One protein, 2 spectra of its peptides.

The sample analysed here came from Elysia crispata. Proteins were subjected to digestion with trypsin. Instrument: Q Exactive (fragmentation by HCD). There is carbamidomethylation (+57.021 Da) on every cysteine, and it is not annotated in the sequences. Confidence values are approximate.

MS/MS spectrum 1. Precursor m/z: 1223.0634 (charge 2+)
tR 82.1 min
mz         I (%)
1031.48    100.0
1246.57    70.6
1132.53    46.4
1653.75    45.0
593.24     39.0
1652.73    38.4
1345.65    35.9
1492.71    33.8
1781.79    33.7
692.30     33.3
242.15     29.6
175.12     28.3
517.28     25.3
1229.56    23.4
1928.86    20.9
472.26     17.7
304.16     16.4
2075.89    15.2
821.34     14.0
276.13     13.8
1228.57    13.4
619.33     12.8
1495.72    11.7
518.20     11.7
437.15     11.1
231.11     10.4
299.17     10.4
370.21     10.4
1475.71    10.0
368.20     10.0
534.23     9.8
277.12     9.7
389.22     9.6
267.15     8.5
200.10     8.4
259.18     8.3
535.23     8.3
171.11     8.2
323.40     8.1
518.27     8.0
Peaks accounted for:
y1	175.12
y2	304.16
y4	593.24
y5	692.30
y6	821.34
y8	1031.48
y9	1132.53
y10	1246.57
y11	1345.65
y12	1492.71
y13	1652.73
y14	1781.79
y15	1928.86
b3	242.15
b4	370.21
b5	517.28
y10-18	1228.57
y10-17	1229.56
internal GL	171.11
internal QF	276.13
internal FE	277.12
internal GLQ	299.17
internal LQF	389.22
internal FEC	437.15
ID: AGLQFFECFVNTPIEVCEER (confident)

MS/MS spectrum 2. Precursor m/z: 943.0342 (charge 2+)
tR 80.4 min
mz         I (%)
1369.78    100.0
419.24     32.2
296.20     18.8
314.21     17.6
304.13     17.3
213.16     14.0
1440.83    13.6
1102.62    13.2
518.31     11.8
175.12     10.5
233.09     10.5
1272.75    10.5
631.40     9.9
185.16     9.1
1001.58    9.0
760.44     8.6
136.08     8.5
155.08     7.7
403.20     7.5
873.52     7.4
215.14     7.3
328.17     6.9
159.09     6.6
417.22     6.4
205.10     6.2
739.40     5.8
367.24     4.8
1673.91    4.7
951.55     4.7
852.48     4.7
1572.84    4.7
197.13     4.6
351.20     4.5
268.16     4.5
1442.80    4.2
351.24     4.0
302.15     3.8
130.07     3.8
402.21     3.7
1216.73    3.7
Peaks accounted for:
y1	175.12
y3	419.24
y4	518.31
y5	631.40
y6	760.44
y7	873.52
y8	1001.58
y9	1102.62
y12	1369.78
y13	1440.83
b2	213.16
b3	314.21
y3-17	402.21
b3-18	296.20
a2	185.16
internal PG	155.08
internal VP	197.13
internal TM-28	205.10
internal LT	215.14
internal TM	233.09
internal PGL	268.16
internal TMA	304.13
internal LTMA	417.22
ID: VLTMAPGLTQLEIVPFR (confident)

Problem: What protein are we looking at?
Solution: Uncharacterized protein (RRG08_062073, A0AAE0ZI26).

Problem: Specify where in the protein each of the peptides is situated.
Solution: AGLQFFECFVNTPIEVCEER (267-286), VLTMAPGLTQLEIVPFR (663-679).

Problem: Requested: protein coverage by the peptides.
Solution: Residues covered: 37; residues in the protein: 740; coverage: 5%.